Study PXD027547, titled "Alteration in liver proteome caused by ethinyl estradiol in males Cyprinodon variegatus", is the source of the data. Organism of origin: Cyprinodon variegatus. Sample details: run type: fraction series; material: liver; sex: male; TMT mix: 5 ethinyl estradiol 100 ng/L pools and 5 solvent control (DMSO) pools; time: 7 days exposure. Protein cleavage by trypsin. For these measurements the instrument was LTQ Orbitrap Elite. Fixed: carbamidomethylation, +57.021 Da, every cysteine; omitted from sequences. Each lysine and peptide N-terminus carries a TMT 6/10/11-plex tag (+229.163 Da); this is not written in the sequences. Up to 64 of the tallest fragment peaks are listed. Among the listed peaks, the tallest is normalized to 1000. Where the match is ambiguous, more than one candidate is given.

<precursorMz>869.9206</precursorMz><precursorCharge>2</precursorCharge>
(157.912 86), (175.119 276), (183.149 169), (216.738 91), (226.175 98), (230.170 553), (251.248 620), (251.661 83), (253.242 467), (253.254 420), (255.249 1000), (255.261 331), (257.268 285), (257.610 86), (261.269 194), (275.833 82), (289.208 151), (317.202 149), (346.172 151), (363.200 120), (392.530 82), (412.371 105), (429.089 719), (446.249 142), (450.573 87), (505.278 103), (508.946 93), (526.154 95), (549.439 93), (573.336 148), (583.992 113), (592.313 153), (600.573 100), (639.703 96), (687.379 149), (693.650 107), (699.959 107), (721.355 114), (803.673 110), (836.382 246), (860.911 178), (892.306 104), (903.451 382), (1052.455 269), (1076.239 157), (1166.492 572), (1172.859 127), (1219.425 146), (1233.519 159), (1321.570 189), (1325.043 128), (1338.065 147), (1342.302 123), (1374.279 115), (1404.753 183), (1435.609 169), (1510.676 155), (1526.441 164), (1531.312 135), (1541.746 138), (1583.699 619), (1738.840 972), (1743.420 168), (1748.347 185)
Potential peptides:
1. STSSEDSENPISTR [0.99]
PTMs: only the fixed ones; Theoretical neutral mass: 1737.8220 Da; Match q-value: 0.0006; Taxon: Cyprinodon variegatus; Precursor neutral mass: 1737.827 Da
Annotated peaks: 1166.492 b9, 230.170 cleaved tag, 903.451 y8, 175.119 y1, 1052.455 b8, 836.382 b6, 1321.570 y12, 860.911 prec-H2O 2+, 592.313 b4, 289.208 a1, 346.172 y3-NH3, 687.379 y6, 317.202 b1, 573.336 y5, 363.200 y3, 721.355 b5, 505.278 b3